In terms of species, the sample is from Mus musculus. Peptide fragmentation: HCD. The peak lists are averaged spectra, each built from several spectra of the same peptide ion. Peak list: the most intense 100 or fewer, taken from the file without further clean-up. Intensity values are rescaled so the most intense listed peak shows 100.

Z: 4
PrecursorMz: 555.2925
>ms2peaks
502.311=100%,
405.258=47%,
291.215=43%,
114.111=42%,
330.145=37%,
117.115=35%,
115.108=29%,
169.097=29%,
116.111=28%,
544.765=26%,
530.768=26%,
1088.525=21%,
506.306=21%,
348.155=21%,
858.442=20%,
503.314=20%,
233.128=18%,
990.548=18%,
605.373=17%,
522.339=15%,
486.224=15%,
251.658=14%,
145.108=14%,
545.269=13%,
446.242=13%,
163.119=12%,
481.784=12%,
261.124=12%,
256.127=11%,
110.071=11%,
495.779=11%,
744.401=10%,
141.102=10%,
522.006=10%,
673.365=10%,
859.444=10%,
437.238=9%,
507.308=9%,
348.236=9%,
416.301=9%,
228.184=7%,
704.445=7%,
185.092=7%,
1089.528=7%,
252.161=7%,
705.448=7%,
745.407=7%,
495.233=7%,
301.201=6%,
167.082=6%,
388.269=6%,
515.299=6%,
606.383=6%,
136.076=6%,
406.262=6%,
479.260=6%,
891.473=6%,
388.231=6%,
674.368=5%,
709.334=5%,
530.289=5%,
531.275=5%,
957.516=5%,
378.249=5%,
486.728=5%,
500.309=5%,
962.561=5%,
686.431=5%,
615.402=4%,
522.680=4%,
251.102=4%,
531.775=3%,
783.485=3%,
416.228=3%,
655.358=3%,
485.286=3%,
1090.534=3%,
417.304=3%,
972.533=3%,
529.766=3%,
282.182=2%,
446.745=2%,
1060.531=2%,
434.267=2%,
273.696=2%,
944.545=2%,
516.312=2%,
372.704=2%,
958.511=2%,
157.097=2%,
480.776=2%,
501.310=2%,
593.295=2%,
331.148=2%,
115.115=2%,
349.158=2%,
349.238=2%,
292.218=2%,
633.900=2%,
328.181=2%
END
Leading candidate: [iTRAQ4plex]-K[iTRAQ4plex]SSSS[Phospho]SGVPYSPAIPNK[iTRAQ4plex]
Posterior probability: 0.30
Could also be: [iTRAQ4plex]-K[iTRAQ4plex]SSS[Phospho]SSGVPYSPAIPNK[iTRAQ4plex] [0.25]; [iTRAQ4plex]-K[iTRAQ4plex]SSSSS[Phospho]GVPYSPAIPNK[iTRAQ4plex] [0.20]; [iTRAQ4plex]-K[iTRAQ4plex]SS[Phospho]SSSGVPYSPAIPNK[iTRAQ4plex] [0.15]
Organism: Mus musculus
Peak identities for the first candidate:
114.111  reporter ion
115.108  reporter ion
115.115  reporter ion
116.111  reporter ion
117.115  reporter ion
136.076  imm Y
141.102  internal PA-CO
145.108  intact tag
157.097  internal GV
167.082  internal SP-H2O
169.097  internal PA
185.092  internal SP
233.128  internal PY-CO
251.102  internal YS
251.658  y(3)(2+)
252.161  y(3)(2+) isotope
256.127  internal SPA
261.124  internal PY
282.182  internal PAI
291.215  y(1)
292.218  y(1) isotope
330.145  internal PYS-H2O
331.148  internal PYS-H2O isotope
348.155  internal PYS
349.158  internal PYS isotope
388.231  y(2)-NH3
405.258  y(2)
406.262  y(2) isotope
446.242  b(7)-H3PO4(2+)
446.745  b(7)-H3PO4(2+) isotope
485.286  y(3)-NH3
486.224  b(7)-H2O(2+)
486.728  b(7)-H2O(2+) isotope
495.233  b(7)(2+)
495.779  b(8)-H3PO4(2+)
502.311  y(3)
503.314  y(3) isotope
544.765  b(8)(2+)
545.269  b(8)(2+) isotope
593.295  b(9)(2+)
615.402  y(4)
686.431  y(5)
709.334  b(11)-H2O(2+)
783.485  y(6)
891.473  b(7)-H3PO4
990.548  b(8)-H3PO4
1060.531  a(8)
1088.525  b(8)
1089.528  b(8) isotope
1090.534  b(8) 2nd isotope